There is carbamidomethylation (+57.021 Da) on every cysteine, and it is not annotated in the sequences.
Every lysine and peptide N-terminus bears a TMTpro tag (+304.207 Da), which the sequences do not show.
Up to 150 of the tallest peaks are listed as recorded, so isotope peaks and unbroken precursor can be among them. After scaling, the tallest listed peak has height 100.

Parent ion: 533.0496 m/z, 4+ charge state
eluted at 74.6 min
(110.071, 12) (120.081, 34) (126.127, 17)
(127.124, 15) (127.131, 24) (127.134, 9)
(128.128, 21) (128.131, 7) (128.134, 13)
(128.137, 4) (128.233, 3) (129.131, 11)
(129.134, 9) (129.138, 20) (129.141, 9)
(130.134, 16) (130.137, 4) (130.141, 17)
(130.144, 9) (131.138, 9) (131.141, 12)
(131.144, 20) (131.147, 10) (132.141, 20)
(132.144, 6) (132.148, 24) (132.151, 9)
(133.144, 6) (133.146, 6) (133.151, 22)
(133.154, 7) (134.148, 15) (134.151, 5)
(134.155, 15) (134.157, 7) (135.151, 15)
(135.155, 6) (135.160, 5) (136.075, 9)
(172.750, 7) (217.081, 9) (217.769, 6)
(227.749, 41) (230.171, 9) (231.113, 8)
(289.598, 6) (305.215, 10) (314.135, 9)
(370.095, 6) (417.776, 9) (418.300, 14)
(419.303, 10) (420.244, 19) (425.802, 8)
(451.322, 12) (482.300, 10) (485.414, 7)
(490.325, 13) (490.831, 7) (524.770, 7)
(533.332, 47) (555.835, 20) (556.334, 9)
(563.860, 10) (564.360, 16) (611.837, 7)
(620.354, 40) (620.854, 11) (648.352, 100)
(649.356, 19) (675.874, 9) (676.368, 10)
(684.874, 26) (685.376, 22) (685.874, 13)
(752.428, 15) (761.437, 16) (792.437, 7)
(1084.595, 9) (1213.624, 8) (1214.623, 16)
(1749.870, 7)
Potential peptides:
1) LDDIEEFENIRK | 99%
PTMs: only the fixed ones | Formula: C82[13C]14H155N19[15N]4O30 | Intensity explained: 71% | Backbone bonds with an ion: 8 of 11 | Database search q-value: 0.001 | Measured neutral mass: 2128.169 Da
Fragment matches:
120.081,F immonium
126.127,tag reporter
127.124,tag reporter
127.131,tag reporter
127.134,tag reporter
128.128,tag reporter
128.131,tag reporter
128.134,tag reporter
128.137,tag reporter
129.131,tag reporter
129.134,tag reporter
129.138,tag reporter
129.141,tag reporter
130.134,tag reporter
130.137,tag reporter
130.141,tag reporter
130.144,tag reporter
131.138,tag reporter
131.141,tag reporter
131.144,tag reporter
131.147,tag reporter
132.141,tag reporter
132.144,tag reporter
132.148,tag reporter
132.151,tag reporter
133.144,tag reporter
133.146,tag reporter
133.151,tag reporter
133.154,tag reporter
134.148,tag reporter
134.151,tag reporter
134.155,tag reporter
134.157,tag reporter
135.151,tag reporter
135.155,tag reporter
135.160,tag reporter
305.215,tag ion
417.776,y4²⁺
418.300,b1
451.322,y1
482.300,y5²⁺
555.835,y6²⁺
556.334,y6²⁺ isotope
611.837,y7-NH3²⁺
620.354,y7²⁺
620.854,y7²⁺ isotope
648.352,b3
649.356,b3 isotope
675.874,y8-H2O²⁺
676.368,y8-NH3²⁺
684.874,y8²⁺
685.376,y8²⁺ isotope
685.874,y8²⁺ 2nd isotope
761.437,b4

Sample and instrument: The sample derives from Homo sapiens. The sample: material: cells. Protease: trypsin. MS2 fragmentation method: HCD.